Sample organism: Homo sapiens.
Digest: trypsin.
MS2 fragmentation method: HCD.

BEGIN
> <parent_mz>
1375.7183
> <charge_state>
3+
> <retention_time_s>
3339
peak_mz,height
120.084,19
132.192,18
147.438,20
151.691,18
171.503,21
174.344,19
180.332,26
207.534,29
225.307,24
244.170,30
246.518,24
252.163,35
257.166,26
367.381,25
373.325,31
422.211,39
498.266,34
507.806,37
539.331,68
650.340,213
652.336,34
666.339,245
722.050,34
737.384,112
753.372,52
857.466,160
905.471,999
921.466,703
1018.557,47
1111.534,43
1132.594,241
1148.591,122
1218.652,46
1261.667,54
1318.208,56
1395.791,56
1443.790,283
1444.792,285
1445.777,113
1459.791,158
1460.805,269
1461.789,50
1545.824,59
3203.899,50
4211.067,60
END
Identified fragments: y5 at 650.34; y6 +S at 737.38; y8 +PA at 905.47; y9 +I at 1018.56; y10 +N at 1132.59; y13 +PTI at 1443.79; y2-H2O at 257.17; b12-NH3 2+ at 652.34; int PTINI at 539.33; F immonium at 120.08; y13 iso1 at 1444.79
Candidate: MEGISNFKTPSKLSEKKKSVLC[Carbamidomethyl]STPTINIPASPFMQK isolated at M+1
ID confidence: very low, 35%
Also possible: MEGISN[Deamidated]FKTPSKLSEKKKSVLC[Carbamidomethyl]STPTINIPASPFMQK (very low, 20%); other (low, 45%)